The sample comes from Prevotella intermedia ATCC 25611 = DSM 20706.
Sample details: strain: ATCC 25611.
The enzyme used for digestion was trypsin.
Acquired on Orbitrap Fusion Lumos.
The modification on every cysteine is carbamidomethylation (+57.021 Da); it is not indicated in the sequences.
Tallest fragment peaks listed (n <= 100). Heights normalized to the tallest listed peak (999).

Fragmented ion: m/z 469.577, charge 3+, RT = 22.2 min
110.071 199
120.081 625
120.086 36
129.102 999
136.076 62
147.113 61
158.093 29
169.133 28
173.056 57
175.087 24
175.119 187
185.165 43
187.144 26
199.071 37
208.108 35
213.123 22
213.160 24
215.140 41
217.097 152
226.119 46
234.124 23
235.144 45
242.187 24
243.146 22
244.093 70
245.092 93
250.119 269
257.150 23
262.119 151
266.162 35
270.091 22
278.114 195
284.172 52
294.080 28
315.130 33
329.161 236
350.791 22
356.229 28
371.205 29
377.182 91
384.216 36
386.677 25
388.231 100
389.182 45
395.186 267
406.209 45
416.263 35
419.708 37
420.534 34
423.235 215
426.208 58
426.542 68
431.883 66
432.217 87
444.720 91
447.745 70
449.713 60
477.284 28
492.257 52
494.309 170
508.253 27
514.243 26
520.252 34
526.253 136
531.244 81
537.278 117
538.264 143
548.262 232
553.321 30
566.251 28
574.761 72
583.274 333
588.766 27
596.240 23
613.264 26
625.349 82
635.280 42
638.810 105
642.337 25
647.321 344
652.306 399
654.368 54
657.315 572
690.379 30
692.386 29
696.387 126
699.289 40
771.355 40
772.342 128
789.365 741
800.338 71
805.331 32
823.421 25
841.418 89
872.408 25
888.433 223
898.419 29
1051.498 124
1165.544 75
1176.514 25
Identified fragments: [(110.071, "imm. H"), (120.081, "imm. F"), (136.076, "imm. Y"), (158.093, "y1-NH3"), (175.119, "y1"), (242.187, "b2"), (243.146, "KN internal"), (250.119, "NY-CO internal"), (278.114, "NY internal"), (356.229, "b3"), (377.182, "NYV internal"), (389.182, "y9(3+)"), (395.186, "y6(2+)"), (406.209, "y3-NH3"), (423.235, "y3"), (431.883, "y10(3+)"), (432.217, "y10(3+) iso1"), (444.720, "y7(2+)"), (514.243, "NYVH internal"), (520.252, "y4-NH3"), (526.253, "y8(2+)"), (537.278, "y4"), (574.761, "y9-NH3(2+)"), (583.274, "y9(2+)"), (635.280, "y5-NH3"), (638.810, "y10-NH3(2+)"), (647.321, "y10(2+)"), (652.306, "y5"), (771.355, "y6-H2O"), (772.342, "y6-NH3"), (789.365, "y6"), (888.433, "y7"), (1051.498, "y8"), (1165.544, "y9")]
Match: IKNYVHDNTFR
Reliability: almost certain, 99%
Chemical formula: C63H95N19O18
Monoisotopic mass: 1405.7102 Da
Explained intensity: 52%
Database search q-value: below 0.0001
Measured neutral mass: 1405.709 Da
Order not shown by the fragments: T9-F10
Apparently also in the isolation window: DGAAMPIHK, 2+, precursor 470.24. Ions: y1 147.113, b2 173.056, b3 244.093, y2 284.172, b4 315.130, y4 494.309, y5 625.349, y6 696.387